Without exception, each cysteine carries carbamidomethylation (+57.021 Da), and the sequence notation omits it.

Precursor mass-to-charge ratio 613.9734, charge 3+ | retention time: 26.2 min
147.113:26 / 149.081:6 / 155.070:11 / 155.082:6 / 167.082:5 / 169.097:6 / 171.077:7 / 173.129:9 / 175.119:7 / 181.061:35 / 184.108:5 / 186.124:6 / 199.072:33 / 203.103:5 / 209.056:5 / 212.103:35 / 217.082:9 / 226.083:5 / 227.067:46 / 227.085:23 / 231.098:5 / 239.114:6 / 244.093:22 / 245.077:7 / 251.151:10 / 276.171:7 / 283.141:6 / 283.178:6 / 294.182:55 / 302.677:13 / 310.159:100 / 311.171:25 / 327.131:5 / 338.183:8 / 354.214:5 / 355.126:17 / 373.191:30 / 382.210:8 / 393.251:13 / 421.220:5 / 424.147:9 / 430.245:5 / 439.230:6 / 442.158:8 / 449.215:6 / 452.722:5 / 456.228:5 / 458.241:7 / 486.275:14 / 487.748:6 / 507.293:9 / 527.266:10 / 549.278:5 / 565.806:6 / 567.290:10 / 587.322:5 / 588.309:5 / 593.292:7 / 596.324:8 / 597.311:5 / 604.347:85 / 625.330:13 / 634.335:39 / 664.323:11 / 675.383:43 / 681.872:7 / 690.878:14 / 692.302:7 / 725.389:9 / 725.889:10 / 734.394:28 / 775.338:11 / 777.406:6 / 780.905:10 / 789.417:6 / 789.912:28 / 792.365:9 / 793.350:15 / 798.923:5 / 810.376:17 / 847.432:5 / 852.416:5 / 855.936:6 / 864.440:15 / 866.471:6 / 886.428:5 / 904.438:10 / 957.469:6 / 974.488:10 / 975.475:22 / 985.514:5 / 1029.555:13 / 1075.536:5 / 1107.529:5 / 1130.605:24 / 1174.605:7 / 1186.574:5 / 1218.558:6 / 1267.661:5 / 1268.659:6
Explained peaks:
| m/z | ion |
|---|---|
| 147.11 | y1 +K |
| 294.18 | y2 +F |
| 393.25 | y3 +V |
| 507.29 | y4 +N |
| 604.35 | y5 +P |
| 302.68 | y5++ |
| 675.38 | y6 +A |
| 1029.56 | y7 +K(+226.08) |
| 1130.61 | y8 +T |
| 565.81 | y8++ |
| 1267.66 | y9 +H |
| 634.34 | y9++ |
| 690.88 | y10++ +L |
| 734.39 | y11++ +S |
| 855.94 | y13++ +DQ |
| 245.08 | b2 +ED |
| 276.17 | y2-H2O |
| 587.32 | y5-NH3 |
| 625.33 | y9-H2O++ |
| 681.87 | y10-H2O++ |
| 725.39 | y11-H2O++ |
| 789.42 | y12-H2O++ |
| 789.91 | y12-NH3++ |
| 227.07 | b2-H2O |
| 355.13 | b3-H2O |
| 442.16 | b4-H2O |
| 692.30 | b6-H2O |
| 793.35 | b7-H2O |
| 1218.56 | b9-H2O |
| 217.08 | a2 |
| 169.10 | internal AP |
| 184.11 | internal PN-CO |
| 212.10 | internal PN |
| 239.11 | internal HT |
| 244.09 | internal DQ |
| 251.15 | internal LH |
| 283.14 | internal APN |
| 311.17 | internal PNV |
| 338.18 | internal SLH |
| 382.21 | internal APNV |
| 439.23 | internal SLHT |
| 456.23 | internal TK(+226.08) |
| 458.24 | internal PNVF |
| 527.27 | internal TK(+226.08)A |
| 593.29 | internal HTK(+226.08) |
| 664.32 | internal HTK(+226.08)A |
| 725.89 | y11-H2O++ 13C |
| 1268.66 | y9 13C |
Interpretation: EDQSLHTK(+226.08)APNVFK
Confidence: 90%
Mods: biotinylation on K8; Calculated mass: 1838.8985 Da; Explained intensity: 57%; Bond coverage: 13 of 13; Source protein: Signal recognition particle subunit SRP68 (Srp68, Q9VSS2); Precursor neutral mass: 1838.898 Da; Stretches of unproven order: none

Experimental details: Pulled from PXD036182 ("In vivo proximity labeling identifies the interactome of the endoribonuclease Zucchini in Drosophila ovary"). This one is from Drosophila melanogaster. Experimental condition: material: ovary; genotype: transgenic Zucchini-TurboID; treatment: bait: Zucchini-TurboID; extract: streptavidin-enriched biotinylated peptides. Protease used: trypsin. The measurements used Orbitrap Eclipse as the mass spectrometer and HCD for fragmentation.